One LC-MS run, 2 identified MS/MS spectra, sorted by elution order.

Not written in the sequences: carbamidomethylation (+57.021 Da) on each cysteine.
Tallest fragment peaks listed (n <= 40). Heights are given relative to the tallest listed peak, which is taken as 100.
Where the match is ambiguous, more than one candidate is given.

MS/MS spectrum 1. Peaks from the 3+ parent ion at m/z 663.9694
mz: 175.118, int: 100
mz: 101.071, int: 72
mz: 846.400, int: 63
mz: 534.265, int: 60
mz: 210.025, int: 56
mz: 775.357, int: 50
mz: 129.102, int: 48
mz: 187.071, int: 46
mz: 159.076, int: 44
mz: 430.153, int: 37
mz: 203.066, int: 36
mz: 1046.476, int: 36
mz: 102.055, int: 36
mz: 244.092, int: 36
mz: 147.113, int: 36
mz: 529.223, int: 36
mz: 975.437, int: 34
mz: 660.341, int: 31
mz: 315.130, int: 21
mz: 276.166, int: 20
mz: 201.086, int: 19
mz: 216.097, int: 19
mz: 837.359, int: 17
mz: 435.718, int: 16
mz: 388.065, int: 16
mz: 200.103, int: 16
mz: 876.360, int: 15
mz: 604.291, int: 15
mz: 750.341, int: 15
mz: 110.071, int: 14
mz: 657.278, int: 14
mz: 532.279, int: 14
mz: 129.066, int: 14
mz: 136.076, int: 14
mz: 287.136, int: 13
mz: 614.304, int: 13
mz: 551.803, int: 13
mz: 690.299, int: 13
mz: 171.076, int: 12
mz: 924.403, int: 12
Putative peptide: DAQDVQASQAEADQQQTR picked at isotope +1 (90%)
Modified residues: none
Calculated monoisotopic mass: 1987.8831 Da
Precursor neutral mass: 1988.886 Da (M+1 peak)
Order not shown by the fragments: D1-A2, A7-Q9
Assignments: immonium Q (101.071), immonium E (102.055), a2 (159.076), y1 (175.118), b2 (187.071), int. AQ (200.103), int. AE (201.086), int. SQ (216.097), int. QD (244.092), y2 (276.166), a3 (287.136), b3 (315.130), b4 (430.153), b5 (529.223), y4 (532.279), b6 (657.278), y5 (660.341), y6 (775.357), y7 (846.400), y8 (975.437), y9 (1046.476)

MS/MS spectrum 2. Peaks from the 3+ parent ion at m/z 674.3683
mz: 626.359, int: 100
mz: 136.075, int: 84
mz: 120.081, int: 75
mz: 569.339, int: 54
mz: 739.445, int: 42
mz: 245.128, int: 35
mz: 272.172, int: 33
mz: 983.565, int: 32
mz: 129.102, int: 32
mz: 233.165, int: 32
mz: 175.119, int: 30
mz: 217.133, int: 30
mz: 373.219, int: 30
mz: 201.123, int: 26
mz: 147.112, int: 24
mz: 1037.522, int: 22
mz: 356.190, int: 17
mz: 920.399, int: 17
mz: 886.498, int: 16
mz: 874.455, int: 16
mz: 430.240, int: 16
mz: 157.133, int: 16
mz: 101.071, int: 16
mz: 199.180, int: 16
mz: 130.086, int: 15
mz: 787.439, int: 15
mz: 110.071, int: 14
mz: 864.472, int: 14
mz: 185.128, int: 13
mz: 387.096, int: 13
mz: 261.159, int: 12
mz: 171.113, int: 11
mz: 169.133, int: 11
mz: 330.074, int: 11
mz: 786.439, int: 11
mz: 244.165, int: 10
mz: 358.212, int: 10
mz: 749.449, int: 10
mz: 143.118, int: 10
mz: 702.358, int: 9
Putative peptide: FIEKDIQYPFLGPVPTR picked at isotope +1 (90%)
Modified residues: none
Calculated monoisotopic mass: 2019.0829 Da
Precursor neutral mass: 2020.083 Da (M+1 peak)
Order not shown by the fragments: F1-I2, E3-Q7, P9-F10, P13-V14, P15-T16
Assignments: immonium Q (101.071), immonium F (120.081), immonium Y (136.075), int. LG-CO (143.118), int. LG (171.113), y1 (175.119), int. PF-CO (217.133), a2 (233.165), int. PF (245.128), b2 (261.159), y3-NH3 (356.190), int. PFL (358.212), y3 (373.219), y5 (569.339), y6 (626.359), y7 (739.445), b7 (874.455), y9 (983.565), b8 (1037.522)

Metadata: The biological material was derived from Homo sapiens. Sample conditions: strain: primary erythroid progenitor (CFU-E) cells; material: whole cell lysate; clinical group: healthy donor; treatment: unstimulated, growth factor deprived; method: label-free LC-MS/MS, Q Exactive. Enzymatic digestion was performed using trypsin. Precursors were fragmented using HCD.